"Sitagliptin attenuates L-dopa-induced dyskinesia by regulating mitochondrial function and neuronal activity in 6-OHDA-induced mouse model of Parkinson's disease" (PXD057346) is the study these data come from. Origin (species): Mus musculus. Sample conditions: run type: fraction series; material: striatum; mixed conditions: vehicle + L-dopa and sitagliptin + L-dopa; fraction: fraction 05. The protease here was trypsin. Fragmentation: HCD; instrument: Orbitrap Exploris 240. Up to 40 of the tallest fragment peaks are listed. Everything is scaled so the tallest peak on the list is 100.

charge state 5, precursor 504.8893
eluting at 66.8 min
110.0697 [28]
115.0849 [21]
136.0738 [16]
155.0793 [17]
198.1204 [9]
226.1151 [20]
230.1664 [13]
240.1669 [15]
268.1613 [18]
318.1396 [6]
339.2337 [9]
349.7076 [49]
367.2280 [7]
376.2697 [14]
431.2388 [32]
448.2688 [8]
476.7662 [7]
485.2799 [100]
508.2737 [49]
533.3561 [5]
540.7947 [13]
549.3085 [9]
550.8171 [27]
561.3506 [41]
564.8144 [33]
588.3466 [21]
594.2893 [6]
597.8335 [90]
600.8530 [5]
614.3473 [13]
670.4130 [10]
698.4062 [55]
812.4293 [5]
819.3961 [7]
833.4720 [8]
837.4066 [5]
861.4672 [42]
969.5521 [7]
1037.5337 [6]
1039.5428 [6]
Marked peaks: 485.2799 (y6^2); 597.8335 (y8^2); 698.4062 (b4); 508.2737 (b7^2); 349.7076 (b4^2); 861.4672 (b5); 561.3506 (b3); 564.8144 (b8^2); 431.2388 (b5^2); 110.0697 (immonium H); 588.3466 (y3); 226.1151 (int PQ); 268.1613 (int PGL); 155.0793 (int PG); 136.0738 (immonium Y); 376.2697 (y1); 230.1664 (cleaved tag); 614.3473 (b9^2); 540.7947 (y7-NH3^2); 670.4130 (a4); 549.3085 (y7^2); 198.1204 (int PQ-CO); 448.2688 (b2); 833.4720 (a5); 367.2280 (int PGLV); 476.7662 (y6-NH3^2); 969.5521 (y6); 594.2893 (int PQRPD); 318.1396 (int YPG); 533.3561 (a3)
Assignment: [TMT6plex]-AFLHYPGLVVPQPQRPDK[TMT6plex]
Conf.: near certain, 99%
Molecular formula: C113[13C]8H188N28[15N]2O28; Calculated mass: 2519.4418 Da; Matched intensity: 88%; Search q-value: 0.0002; Source protein: ETS domain-containing transcription factor ERF (Erf, P70459); Protein positions: 330-347; Species: Mus musculus; Neutral mass: 2519.410 Da; Stretches of unproven order: A1-F2, P6-G7, P13-R15, P16-D17